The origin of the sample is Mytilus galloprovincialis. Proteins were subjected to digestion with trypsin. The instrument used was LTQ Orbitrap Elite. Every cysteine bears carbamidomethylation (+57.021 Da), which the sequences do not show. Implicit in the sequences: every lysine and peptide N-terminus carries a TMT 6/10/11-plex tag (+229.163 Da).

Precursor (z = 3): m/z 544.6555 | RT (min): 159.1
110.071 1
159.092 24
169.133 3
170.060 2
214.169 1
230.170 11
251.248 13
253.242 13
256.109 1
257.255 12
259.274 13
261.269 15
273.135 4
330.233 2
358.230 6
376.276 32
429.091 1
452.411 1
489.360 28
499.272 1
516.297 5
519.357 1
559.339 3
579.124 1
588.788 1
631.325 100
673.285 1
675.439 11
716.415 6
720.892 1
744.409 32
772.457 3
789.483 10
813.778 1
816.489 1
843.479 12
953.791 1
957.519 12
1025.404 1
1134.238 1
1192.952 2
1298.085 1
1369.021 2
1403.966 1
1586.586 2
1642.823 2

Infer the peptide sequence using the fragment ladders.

The precursor has m/z 544.6555 and charge 3+, which gives a neutral mass of 1630.945 Da.

For the y series, read from the C-terminus and start from water plus a proton (19.018):
y1 376.276: +357.258 = K(+229.16)
y2 489.360: +113.084 = L/I
y3 675.439: +186.079 = W
y4 789.483: +114.044 = N
Step from the last y ion to MH+: 842.47 = a stretch of undetermined residues

b series, read from the N-terminus, starting from a proton (1.007):
b1 358.230: +357.223 = Q with the terminal +229.16
b3 516.297: +158.067 = a gap that fits A + S, or G + T (order open)
b4 631.325: +115.028 = D
b5 744.409: +113.084 = L/I
b6 843.479: +99.070 = V
b7 957.519: +114.040 = N
MH+ less water exceeds the last b ion by 656.42, corresponding to a stretch of undetermined residues

These steps get as far as Q<gap 158.067>DLVNWLK, leaving the gaps open. L = Leu or Ile.

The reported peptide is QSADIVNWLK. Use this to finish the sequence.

The gap of 158.067 is SA, calculated 158.069.
Total: 1630.945 Da calculated, 1630.945 Da from the precursor.

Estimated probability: 0.99
Peaks accounted for: 631.325 is b4 | 744.409 is b5 | 376.276 is y1 | 489.360 is y2 | 159.092 is immonium W | 843.479 is b6 | 957.519 is b7 | 675.439 is y3 | 230.170 is tag ion | 789.483 is y4 | 716.415 is a5 | 358.230 is b1 | 516.297 is b3 | 772.457 is y4-NH3 | 330.233 is a1 | 499.272 is b3-NH3